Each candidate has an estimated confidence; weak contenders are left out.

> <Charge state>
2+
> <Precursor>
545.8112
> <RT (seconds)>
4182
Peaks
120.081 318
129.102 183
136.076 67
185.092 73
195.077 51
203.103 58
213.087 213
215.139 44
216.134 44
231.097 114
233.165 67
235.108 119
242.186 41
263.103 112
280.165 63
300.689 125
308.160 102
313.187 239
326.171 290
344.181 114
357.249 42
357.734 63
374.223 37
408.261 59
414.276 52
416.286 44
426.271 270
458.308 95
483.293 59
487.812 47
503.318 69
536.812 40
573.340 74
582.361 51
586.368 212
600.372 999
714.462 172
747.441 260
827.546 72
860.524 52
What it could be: {"ETLFPSKIGV": "99%"}
Modified residues: none | Theoretical neutral mass: 1089.6070 Da | Explained intensity: 67% | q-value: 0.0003 | Order not fixed by the main ion series: E1-T2, K7-V10
Annotation:
m/z 120.081: imm. F
m/z 185.092: int(PS)
m/z 203.103: a2
m/z 213.087: b2-H2O
m/z 215.139: int(TL)
m/z 216.134: int(SK)
m/z 231.097: b2
m/z 242.186: int(KI)
m/z 300.689: y6++
m/z 313.187: int(PSK)
m/z 326.171: b3-H2O
m/z 344.181: b3
m/z 374.223: y7++
m/z 416.286: y4
m/z 426.271: int(PSKI)
m/z 483.293: int(PSKIG)
m/z 503.318: y5
m/z 582.361: y6-H2O
m/z 600.372: y6
m/z 747.441: y7
m/z 860.524: y8
Apparently also in the isolation window: DFLKQIIGR (2+), giving b2 263.103, y4 458.308, y5 586.368, y6 714.462, y7 827.546

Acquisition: Origin (species): Homo sapiens. Experimental condition: extract: HLA-I bound peptides (immunoprecipitation). There was no protease digestion in this experiment. Tandem mass spectra were obtained on Orbitrap Fusion Lumos by means of HCD fragmentation.